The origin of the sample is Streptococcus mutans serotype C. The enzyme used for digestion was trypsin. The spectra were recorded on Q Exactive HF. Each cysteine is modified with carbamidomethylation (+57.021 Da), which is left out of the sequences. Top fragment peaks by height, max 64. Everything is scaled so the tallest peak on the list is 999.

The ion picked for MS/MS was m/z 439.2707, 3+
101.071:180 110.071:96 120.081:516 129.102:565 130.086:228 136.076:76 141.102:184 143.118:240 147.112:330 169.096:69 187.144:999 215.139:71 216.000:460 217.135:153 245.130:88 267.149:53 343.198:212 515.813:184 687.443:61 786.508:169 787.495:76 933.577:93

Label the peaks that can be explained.
147.112 → y1 +K
687.443 → y6
786.508 → y7 +V
933.577 → y8 +F
515.813 → y9^2 +P
215.139 → b2 +TI
129.102 → y1-18
130.086 → y1-17
187.144 → a2
141.102 → internal AP-28
169.096 → internal AP
217.135 → internal PF-28
245.130 → internal PF
343.198 → internal VDK
120.081 → imm. F

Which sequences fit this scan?
1. TIAPFVDKVVVK | very strong, 99%

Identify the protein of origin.
Putative transcriptional regulator MtlR (mtlR, Q02425), residues 407 to 418.

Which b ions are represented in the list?
b2.

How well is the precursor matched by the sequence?
Referenced to the computed m/z of 439.2710, the error is -0.6 ppm.